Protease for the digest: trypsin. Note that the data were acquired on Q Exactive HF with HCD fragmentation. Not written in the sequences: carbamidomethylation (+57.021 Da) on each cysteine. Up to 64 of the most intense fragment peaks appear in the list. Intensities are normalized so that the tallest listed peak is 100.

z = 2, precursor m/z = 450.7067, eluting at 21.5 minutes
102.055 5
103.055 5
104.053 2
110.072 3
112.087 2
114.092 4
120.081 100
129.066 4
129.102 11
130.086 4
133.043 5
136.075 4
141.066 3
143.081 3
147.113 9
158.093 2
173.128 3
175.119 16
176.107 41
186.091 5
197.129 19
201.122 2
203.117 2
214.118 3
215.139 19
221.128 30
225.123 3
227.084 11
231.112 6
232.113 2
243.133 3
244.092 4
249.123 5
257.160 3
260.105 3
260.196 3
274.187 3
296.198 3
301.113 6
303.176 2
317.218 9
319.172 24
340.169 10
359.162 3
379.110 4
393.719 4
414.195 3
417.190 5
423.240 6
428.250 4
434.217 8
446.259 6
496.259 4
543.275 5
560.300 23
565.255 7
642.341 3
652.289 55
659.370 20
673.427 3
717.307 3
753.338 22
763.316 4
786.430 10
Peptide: FTSMCVR [99%]
Modifications: only the fixed ones; Formula: C37H61N11O11S2; Monoisotopic mass: 899.3993 Da; Error: -0.6 ppm; Explained intensity: 46%; Backbone bonds with an ion: 6 of 6; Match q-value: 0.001; Residues the ladder does not order: none
Annotated peaks:
104.053	imm M
112.087	imm R-17
120.081	imm F
133.043	imm C(cam)
158.093	y1-17
175.119	y1
221.128	a2
231.112	b2-18
232.113	internal CV-28
249.123	b2
257.160	y2-17
260.105	internal CV
274.187	y2
379.110	internal SMC
417.190	y3-17
434.217	y3
565.255	y4
652.289	y5
753.338	y6
Probably co-isolated: ELVNEGLK [z=2] - y1 147.113, b2 243.133, y2 260.196, y3 317.218, y4 446.259, y5 560.300, y6 659.370